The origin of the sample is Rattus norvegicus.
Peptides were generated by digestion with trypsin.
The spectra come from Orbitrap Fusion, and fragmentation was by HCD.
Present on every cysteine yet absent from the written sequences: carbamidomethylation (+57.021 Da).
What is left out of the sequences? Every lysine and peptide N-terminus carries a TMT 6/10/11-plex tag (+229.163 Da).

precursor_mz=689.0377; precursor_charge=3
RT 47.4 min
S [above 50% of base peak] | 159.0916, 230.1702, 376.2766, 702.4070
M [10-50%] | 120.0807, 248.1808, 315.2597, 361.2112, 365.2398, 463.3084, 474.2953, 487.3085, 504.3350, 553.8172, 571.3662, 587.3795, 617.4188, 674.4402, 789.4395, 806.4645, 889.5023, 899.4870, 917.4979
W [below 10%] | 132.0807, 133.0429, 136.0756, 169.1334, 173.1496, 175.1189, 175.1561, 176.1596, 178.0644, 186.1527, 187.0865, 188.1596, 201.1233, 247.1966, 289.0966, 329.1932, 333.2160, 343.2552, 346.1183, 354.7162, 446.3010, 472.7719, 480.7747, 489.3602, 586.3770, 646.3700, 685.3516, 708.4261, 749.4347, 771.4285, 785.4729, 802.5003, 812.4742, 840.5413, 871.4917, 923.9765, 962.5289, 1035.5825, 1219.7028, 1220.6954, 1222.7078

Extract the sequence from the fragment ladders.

The precursor at m/z 689.0377 with charge 3+ has a neutral mass of 2064.091 Da.

y series from the C-terminal end, starting value H2O + H+ (19.018):
y1 376.2766: +357.2588 = K(+229.16)
y2 504.3350: +128.0584 = Q
y3 617.4188: +113.0838 = L/I
y4 674.4402: +57.0214 = G
y5 802.5003: +128.0601 = Q
y6 962.5289: +160.0286 = C(+57.02)
Beyond the last y ion, up to the whole peptide (MH+): 1102.57 = unidentified residues

Reading from the N-terminal end, the b series starts at a proton (1.007):
b1 361.2112: +360.2039 = M with the terminal +229.16
b2 474.2953: +113.0841 = L/I
b3 587.3795: +113.0842 = L/I
b4 702.4070: +115.0275 = D
b5 789.4395: +87.0325 = S
b6 917.4979: +128.0584 = Q

Joining the ladders at b 917.4979 and y 962.5289: 186.08 = W

The sequence assigned to this spectrum is MILDSQWCQGLQK, and its computed mass is 2064.090 Da. The masses do not tell L from I, so that choice is not read from the ladders.

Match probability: 99%
Ions assigned:
| m/z | ion |
|---|---|
| 230.1702 | intact tag |
| 376.2766 | y1 |
| 159.0916 | imm(W) |
| 702.4070 | b4 |
| 504.3350 | y2 |
| 674.4402 | y4 |
| 917.4979 | b6 |
| 474.2953 | b2 |
| 361.2112 | b1 |
| 587.3795 | b3 |
| 789.4395 | b5 |
| 487.3085 | y2-NH3 |
| 889.5023 | a6 |
| 617.4188 | y3 |
| 899.4870 | b6-H2O |
| 785.4729 | y5-NH3 |
| 133.0429 | imm(C(cam)) |
| 771.4285 | b5-H2O |
| 333.2160 | a1 |
| 289.0966 | internal CQ |
| 962.5289 | y6 |
| 446.3010 | a2 |
| 802.5003 | y5 |
| 346.1183 | internal CQG |